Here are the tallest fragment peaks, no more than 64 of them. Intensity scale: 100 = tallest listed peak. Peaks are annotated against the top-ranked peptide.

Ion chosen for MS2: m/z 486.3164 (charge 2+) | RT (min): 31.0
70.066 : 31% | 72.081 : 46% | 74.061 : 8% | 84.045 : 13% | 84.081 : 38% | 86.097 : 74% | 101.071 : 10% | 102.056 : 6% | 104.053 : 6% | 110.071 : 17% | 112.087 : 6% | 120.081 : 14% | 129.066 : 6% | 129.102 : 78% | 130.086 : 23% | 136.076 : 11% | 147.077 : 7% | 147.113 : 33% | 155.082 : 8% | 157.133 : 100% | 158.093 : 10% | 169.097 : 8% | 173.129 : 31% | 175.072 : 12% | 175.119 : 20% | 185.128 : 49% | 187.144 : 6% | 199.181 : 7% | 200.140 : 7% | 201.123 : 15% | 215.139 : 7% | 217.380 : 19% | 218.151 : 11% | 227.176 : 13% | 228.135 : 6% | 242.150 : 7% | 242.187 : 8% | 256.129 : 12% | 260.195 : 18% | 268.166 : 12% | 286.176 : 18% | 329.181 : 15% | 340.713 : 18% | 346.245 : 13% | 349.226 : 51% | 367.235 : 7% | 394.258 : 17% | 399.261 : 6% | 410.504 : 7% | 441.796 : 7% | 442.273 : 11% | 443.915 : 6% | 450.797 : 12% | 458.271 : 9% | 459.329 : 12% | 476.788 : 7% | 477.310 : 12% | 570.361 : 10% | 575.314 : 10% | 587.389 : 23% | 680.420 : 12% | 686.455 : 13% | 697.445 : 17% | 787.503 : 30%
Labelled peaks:
| m/z | ion |
|---|---|
| 72.081 | imm V |
| 74.061 | imm T |
| 84.045 | imm Q-NH3 |
| 84.081 | imm K-NH3 |
| 86.097 | imm L/I |
| 101.071 | imm Q |
| 129.102 | y1-H2O+ |
| 130.086 | y1-NH3+ |
| 147.113 | y1+ |
| 157.133 | a2+ |
| 185.128 | b2+ |
| 187.144 | internal LT-CO |
| 200.140 | y2-H2O+ |
| 201.123 | y2-NH3+ |
| 215.139 | internal LT |
| 218.151 | y2+ |
| 228.135 | internal VQ |
| 242.150 | internal QL |
| 242.187 | internal LK |
| 268.166 | b3-H2O+ |
| 286.176 | b3+ |
| 329.181 | internal TVQ |
| 346.245 | y3+ |
| 367.235 | b4-H2O+ |
| 394.258 | y7++ |
| 441.796 | y8-H2O++ |
| 450.797 | y8++ |
| 459.329 | y4+ |
| 477.310 | precursor-H2O++ |
| 570.361 | y5-NH3+ |
| 587.389 | y5+ |
| 686.455 | y6+ |
| 787.503 | y7+ |
Call: ALTVQLKAK
Chance of being right: 99%
Not ruled out: -
Elemental formula: C44H82N12O12
Precursor mass error: +0.8 ppm
Explained intensity: 64%
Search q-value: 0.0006
Protein match: E3 ubiquitin-protein ligase MYCBP2 (Mycbp2, Q7TPH6)
Precursor neutral mass: 970.618 Da
Residues the ladder does not order: none

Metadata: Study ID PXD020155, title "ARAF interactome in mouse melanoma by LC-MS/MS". Taxonomy: Mus musculus. Protein digestion was performed with trypsin. The instrument was Q Exactive HF-X, and the fragmentation method was HCD.